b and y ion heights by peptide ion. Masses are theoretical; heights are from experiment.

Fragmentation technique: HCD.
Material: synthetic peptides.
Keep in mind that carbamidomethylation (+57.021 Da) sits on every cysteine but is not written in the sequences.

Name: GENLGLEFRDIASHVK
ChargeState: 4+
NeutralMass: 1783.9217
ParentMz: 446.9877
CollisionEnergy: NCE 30
mz: [686.373, 601.320, 536.799, 187.071, 147.113, 657.862, 301.114, 541.309, 246.181, 470.272, 742.915, 358.201, 438.910, 463.264, 383.240, 495.612]
rel_int: [999, 686, 353, 314, 210, 201, 143, 134, 102, 84, 33, 32, 31, 29, 28, 21]
ann: ["y12²⁺", "y10²⁺", "y9²⁺", "b2", "y1", "y11²⁺", "b3", "y5", "y2", "y4", "y13²⁺", "y9³⁺", "y11³⁺", "y8²⁺", "y3", "y13³⁺"]

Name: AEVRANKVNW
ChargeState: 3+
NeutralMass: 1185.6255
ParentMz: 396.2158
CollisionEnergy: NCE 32
mz: [205.097, 493.780, 201.087, 319.140, 558.301, 456.257, 641.337, 527.294, 434.754, 444.246]
rel_int: [999, 780, 652, 525, 474, 361, 220, 218, 107, 86]
ann: ["y1", "y8²⁺", "b2", "y2", "y9²⁺", "b4", "b6", "b5", "b8²⁺", "y7²⁺"]

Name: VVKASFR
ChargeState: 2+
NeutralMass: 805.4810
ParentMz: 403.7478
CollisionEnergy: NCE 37
mz: [480.257, 608.352, 175.119, 409.219, 707.420, 304.679, 199.144, 322.187, 398.276]
rel_int: [999, 935, 865, 237, 170, 154, 51, 47, 20]
ann: ["y4", "y5", "y1", "y3", "y6", "y5²⁺", "b2", "y2", "b4"]

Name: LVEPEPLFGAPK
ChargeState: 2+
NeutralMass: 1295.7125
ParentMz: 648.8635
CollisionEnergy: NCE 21
mz: [955.525, 213.160, 478.266, 342.202, 542.787, 1084.567, 729.429, 244.166, 372.224, 147.113, 519.293, 592.322]
rel_int: [999, 725, 575, 508, 362, 264, 151, 140, 99, 96, 61, 52]
ann: ["y9", "b2", "y9²⁺", "b3", "y10²⁺", "y10", "y7", "y2", "y4", "y1", "y5", "y11²⁺"]

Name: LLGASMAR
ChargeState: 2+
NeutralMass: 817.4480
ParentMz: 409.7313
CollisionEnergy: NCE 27
mz: [592.287, 705.371, 227.175, 175.119, 464.229, 535.266, 284.197, 353.189, 377.197]
rel_int: [999, 192, 127, 94, 75, 66, 27, 12, 9]
ann: ["y6", "y7", "b2", "y1", "y4", "y5", "b3", "y7²⁺", "y3"]

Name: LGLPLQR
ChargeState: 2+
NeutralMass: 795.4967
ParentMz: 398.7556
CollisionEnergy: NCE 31
mz: [513.314, 257.161, 683.420, 171.113, 416.262, 175.119, 626.398, 303.178, 313.703, 284.197]
rel_int: [999, 320, 276, 138, 110, 105, 65, 55, 37, 32]
ann: ["y4", "y4²⁺", "y6", "b2", "y3", "y1", "y5", "y2", "y5²⁺", "b3"]

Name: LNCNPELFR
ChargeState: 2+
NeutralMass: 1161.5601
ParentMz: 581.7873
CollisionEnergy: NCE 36
mz: [661.367, 935.440, 775.410, 228.134, 435.271, 175.119, 322.187, 1049.483, 331.187, 564.314, 388.165]
rel_int: [999, 460, 295, 199, 193, 167, 123, 121, 79, 75, 63]
ann: ["y5", "y7", "y6", "b2", "y3", "y1", "y2", "y8", "y5²⁺", "y4", "b3"]

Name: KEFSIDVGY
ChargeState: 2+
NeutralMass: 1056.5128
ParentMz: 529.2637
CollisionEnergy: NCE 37
mz: [182.081, 239.103, 720.356, 405.213, 258.145, 605.329, 492.245, 819.425, 338.171, 876.446, 360.682, 303.168, 453.198, 566.282]
rel_int: [999, 639, 280, 89, 81, 72, 66, 25, 20, 16, 6, 5, 4, 2]
ann: ["y1", "y2", "b6", "b3", "b2", "b5", "b4", "b7", "y3", "b8", "b6²⁺", "b5²⁺", "y4", "y5"]

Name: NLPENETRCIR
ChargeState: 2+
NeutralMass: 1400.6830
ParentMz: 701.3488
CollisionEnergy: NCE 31
mz: [587.785, 474.738, 175.119, 1227.579, 1174.563, 228.134, 557.751, 353.195, 448.234, 705.382]
rel_int: [999, 565, 390, 232, 202, 100, 82, 82, 72, 62]
ann: ["y9²⁺", "y7²⁺", "y1", "b10", "y9", "b2", "b9²⁺", "y5²⁺", "y3", "y5"]

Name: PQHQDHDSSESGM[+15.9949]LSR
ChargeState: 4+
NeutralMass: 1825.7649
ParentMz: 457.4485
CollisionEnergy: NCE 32
mz: [375.235, 262.151, 653.258, 581.231, 441.703, 226.119, 473.194, 429.678, 516.710, 175.119, 522.270, 579.292, 261.639, 624.747, 666.324, 372.165, 606.263, 363.178, 290.150, 315.798, 858.349, 743.322, 333.666, 387.823, 188.121, 726.776, 303.635, 945.381, 416.834, 344.809, 446.186, 286.788, 182.092]
rel_int: [999, 562, 262, 213, 203, 192, 190, 185, 183, 180, 160, 136, 78, 76, 66, 51, 49, 45, 40, 34, 32, 25, 25, 21, 20, 19, 19, 14, 12, 10, 10, 9, 6]
ann: ["y3", "y2", "b12²⁺", "b10²⁺", "y8²⁺", "b2", "b8²⁺", "b7²⁺", "b9²⁺", "y1", "y4", "y5", "y4²⁺", "b11²⁺", "y6", "b6²⁺", "b5", "b3", "y5²⁺", "b8³⁺", "b7", "b6", "y6²⁺", "b10³⁺", "y3²⁺", "b13²⁺", "b5²⁺", "b8", "b11³⁺", "b9³⁺", "y12³⁺", "b7³⁺", "b3²⁺"]